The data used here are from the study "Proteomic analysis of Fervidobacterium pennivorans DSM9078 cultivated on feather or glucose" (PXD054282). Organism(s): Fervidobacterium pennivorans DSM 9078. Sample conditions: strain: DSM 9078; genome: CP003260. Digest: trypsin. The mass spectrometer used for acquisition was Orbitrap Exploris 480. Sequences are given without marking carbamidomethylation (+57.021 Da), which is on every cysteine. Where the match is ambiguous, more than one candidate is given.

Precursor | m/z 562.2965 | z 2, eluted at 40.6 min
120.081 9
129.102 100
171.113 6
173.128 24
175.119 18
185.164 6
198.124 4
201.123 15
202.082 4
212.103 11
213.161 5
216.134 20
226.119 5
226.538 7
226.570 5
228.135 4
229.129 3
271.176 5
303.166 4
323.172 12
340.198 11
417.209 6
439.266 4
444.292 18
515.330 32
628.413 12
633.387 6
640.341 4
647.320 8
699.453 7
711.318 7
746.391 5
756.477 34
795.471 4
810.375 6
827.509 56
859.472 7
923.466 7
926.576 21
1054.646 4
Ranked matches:
1) TVLVM[Oxidation]EM[Oxidation]IR (prob. 99%)
Mods: oxidation on M5 and oxidation on M7; Precursor error: +0.7 ppm; Intensity explained: 19%; Species: Fervidobacterium pennivorans
Peak labels:
173.13	a2
175.12	y1
201.12	b2
271.18	y2-NH3
647.32	y5-CH4SO
711.32	y5
746.39	y6-CH4SO
810.38	y6
859.47	y7-CH4SO
923.47	y7